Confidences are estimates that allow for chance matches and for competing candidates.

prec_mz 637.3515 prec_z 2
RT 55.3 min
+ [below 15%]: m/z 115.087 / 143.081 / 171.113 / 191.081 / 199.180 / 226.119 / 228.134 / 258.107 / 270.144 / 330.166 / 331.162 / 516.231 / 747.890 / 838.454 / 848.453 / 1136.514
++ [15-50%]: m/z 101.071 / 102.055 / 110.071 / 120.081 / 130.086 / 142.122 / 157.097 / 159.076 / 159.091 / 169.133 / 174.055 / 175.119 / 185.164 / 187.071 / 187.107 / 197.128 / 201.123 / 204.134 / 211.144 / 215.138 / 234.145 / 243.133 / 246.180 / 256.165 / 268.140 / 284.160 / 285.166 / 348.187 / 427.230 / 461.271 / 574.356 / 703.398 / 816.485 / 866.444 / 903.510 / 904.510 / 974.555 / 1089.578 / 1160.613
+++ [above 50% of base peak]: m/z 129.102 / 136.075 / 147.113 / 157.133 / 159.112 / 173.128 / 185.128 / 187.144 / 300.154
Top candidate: IADASLELLNSK (near certain, 99%)
Modified residues: none
Calculated monoisotopic mass: 1272.6925 Da
Explained intensity: 41%
Neutral mass: 1272.688 Da
Order taken from the database: none
Ions assigned: 147.113 y1+, 234.145 y2+, 348.187 y3+, 461.271 y4+, 574.356 y5+, 703.398 y6+, 816.485 y7+, 903.510 y8+, 974.555 y9+, 1089.578 y10+, 1160.613 y11+, 185.128 b2+, 300.154 b3+, 129.102 y1-H2O+, 130.086 y1-NH3+, 331.162 y3-NH3+, 157.133 a2+, 258.107 ADA internal, 330.166 SLE internal, 102.055 Imm-E

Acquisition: The sample was obtained from Drosophila melanogaster. The peptides result from digestion with trypsin. Instrument: Q Exactive; fragmentation: HCD.